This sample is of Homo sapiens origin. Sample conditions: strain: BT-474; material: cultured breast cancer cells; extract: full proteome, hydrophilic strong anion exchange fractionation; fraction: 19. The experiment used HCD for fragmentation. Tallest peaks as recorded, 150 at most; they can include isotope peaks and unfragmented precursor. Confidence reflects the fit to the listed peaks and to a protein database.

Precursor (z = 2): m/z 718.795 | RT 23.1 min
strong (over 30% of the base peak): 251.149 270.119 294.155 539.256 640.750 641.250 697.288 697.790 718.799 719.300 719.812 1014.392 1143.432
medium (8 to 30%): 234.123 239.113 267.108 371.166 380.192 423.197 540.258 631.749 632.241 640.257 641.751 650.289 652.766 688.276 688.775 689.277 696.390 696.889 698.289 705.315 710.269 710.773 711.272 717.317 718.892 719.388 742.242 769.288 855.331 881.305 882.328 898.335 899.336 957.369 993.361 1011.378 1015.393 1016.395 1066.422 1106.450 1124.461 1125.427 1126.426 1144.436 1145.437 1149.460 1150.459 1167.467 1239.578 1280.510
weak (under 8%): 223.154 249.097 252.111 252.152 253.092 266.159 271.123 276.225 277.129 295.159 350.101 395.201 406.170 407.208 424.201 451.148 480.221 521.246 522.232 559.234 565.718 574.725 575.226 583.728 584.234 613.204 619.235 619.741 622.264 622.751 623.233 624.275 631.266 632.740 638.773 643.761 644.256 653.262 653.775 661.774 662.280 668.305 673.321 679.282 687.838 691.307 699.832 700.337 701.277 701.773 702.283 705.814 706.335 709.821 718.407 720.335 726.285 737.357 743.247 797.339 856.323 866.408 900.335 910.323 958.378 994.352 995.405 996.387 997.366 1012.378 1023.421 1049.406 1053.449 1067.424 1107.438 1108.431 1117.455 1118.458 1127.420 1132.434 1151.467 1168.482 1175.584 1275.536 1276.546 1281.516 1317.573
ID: [Carbamyl]-IHEGC[Carbamidomethyl]EEPATHN
ID confidence: confident
Other candidates: none
Mods: carbamylation on the N-terminus and carbamidomethylation on C5
Matched intensity: 55%
Backbone bonds with an ion: 10 of 11
Protein match: Clathrin heavy chain 1 (CLTC, Q00610)
Residues whose order the peaks leave open: P8-A9
Matched peaks:
640.750,y11²⁺
539.256,y5
641.250,y11²⁺ M+1
270.119,y2
1014.392,y9
294.155,b2
718.799,precursor²⁺
719.300,precursor²⁺ M+1
1143.432,y10
898.335,b7
641.751,y11²⁺ M+2
423.197,b3
1144.436,y10 M+1
1015.393,y9 M+1
267.108,int. HE
371.166,y3
540.258,y5 M+1
1125.427,y10-H2O
239.113,int. TH
1149.460,b10-H2O
632.241,y11-NH3²⁺
1126.426,y10-H2O M+1
899.336,b7 M+1
631.749,y11-H2O²⁺
1167.467,b10
1150.459,b10-H2O M+1
1145.437,y10 M+2
650.289,y6-H2O
769.288,b6
1066.422,b9
957.369,y8
1016.395,y9 M+2
652.766,b11²⁺
252.111,y2-H2O
797.339,y7
522.232,y5-NH3
295.159,b2 M+1
253.092,y2-NH3
424.201,b3 M+1
632.740,y11-NH3²⁺ M+1
395.201,a3
480.221,b4
271.123,y2 M+1
653.262,b11²⁺ M+1
668.305,y6
900.335,b7 M+2
643.761,b11-H2O²⁺
997.366,y9-NH3
1151.467,b10-H2O M+2
1067.424,b9 M+1
521.246,y5-H2O
249.097,int. HE-H2O
958.378,y8 M+1
266.159,a2
1127.420,y10-H2O M+2
996.387,y9-H2O